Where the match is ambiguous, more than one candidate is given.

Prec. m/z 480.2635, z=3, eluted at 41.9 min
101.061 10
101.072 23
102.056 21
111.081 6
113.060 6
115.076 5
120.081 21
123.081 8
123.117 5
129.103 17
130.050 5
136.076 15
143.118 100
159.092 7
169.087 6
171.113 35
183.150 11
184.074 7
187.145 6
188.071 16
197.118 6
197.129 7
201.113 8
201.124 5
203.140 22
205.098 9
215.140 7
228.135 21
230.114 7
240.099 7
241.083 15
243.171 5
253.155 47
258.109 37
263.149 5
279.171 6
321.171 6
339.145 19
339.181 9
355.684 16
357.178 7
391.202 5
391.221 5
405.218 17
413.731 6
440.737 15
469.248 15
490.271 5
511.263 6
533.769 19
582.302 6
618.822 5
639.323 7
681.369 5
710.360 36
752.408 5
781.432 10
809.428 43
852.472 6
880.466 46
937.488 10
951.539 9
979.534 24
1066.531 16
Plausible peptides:
  AVPRGEAAGAVQELA, 99%
Modified residues: none | Elemental formula: C61H103N19O21 | Mass error: +7.7 ppm | Explained intensity: 52% | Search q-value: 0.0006 | Protein: ProSAAS (Pcsk1n, Q9QXV0) | Position in protein: 62-76 | Protein's organism: Mus musculus | Measured neutral mass: 1437.769 Da
Labelled peaks: 143.118 (a2), 880.466 (b10), 809.428 (b9), 258.109 (int GEA), 171.113 (b2), 979.534 (b11), 101.072 (Imm-Q), 203.140 (y2), 228.135 (int GAV), 102.056 (Imm-E), 405.218 (b9(2+)), 440.737 (b10(2+)), 781.432 (a9), 951.539 (a11), 240.099 (int GEA-H2O), 357.178 (int VQE), 852.472 (a10), 582.302 (int PRGEAA), 511.263 (int PRGEA), 752.408 (b8), 618.822 (b13(2+)), 681.369 (b7), 490.271 (b11(2+))

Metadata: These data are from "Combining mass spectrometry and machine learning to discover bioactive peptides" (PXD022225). The sample derives from Mus musculus. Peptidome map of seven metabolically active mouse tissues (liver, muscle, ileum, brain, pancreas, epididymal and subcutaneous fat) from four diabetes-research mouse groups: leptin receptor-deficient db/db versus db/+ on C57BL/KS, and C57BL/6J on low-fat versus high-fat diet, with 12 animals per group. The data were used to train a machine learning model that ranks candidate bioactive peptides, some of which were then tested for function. Recorded for this sample: material: brain; strain: C57BL/KS; genotype: Lepr db/+; health: lean control; time: age 15 weeks. Digestion protocol: none (no protease). The fragments were produced by HCD.